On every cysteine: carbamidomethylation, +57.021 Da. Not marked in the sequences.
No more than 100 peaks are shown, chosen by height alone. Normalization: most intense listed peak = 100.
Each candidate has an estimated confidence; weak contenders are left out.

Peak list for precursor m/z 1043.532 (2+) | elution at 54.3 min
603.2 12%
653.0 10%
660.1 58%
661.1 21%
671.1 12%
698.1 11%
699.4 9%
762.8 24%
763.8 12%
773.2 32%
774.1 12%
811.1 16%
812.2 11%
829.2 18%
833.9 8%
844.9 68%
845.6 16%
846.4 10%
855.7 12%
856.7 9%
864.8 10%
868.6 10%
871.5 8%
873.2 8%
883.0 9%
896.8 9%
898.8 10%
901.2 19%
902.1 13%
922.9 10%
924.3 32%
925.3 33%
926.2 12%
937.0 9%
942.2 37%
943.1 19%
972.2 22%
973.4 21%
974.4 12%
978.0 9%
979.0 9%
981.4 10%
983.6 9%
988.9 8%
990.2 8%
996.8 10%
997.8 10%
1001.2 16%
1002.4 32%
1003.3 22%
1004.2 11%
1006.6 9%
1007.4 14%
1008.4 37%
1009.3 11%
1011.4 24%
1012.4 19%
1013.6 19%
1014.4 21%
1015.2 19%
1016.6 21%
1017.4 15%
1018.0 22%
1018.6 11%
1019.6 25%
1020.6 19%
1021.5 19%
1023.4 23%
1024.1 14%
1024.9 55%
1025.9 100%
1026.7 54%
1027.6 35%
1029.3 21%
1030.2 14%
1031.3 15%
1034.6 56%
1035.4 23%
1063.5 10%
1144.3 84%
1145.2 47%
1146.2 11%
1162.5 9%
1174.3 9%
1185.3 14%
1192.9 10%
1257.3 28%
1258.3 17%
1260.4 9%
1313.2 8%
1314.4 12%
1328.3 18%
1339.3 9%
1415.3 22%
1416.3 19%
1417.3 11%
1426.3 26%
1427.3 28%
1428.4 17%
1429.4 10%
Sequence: ASAEQALSALN[Deamidated]GAQIGSQNVR
Confidence: 0.85
Not ruled out: ASAEQALSALNGAQ[Deamidated]IGSQNVR (confidence 0.05)
Too few site-determining ions to place the modification firmly.
Theoretical neutral mass: 2085.0451 Da
Matched intensity: 36%
Cleavages seen: 10 of 20
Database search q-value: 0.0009
Precursor neutral mass: 2085.049 Da
Labelled peaks (top candidate):
y5	603.2
b7-H2O	653.0
y6	660.1
y6+i	661.1
b7	671.1
y7	773.2
y7+i	774.1
b9-H2O	811.1
b9	829.2
y8	901.2
y8+i	902.1
b10	942.2
b10+i	943.1
y9	972.2
y10	1029.3
y10+i	1030.2
precursor-H2O²⁺	1034.6
y11	1144.3
y11+i	1145.2
b13	1185.3
y12	1257.3
y12+i	1258.3
b14	1313.2
y13	1328.3
y14	1415.3
y14+i	1416.3
b15	1426.3
b15+i	1427.3

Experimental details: The digesting enzyme was trypsin. Fragmented using CID. Low-resolution MS/MS; allow 0.5 m/z on fragment masses.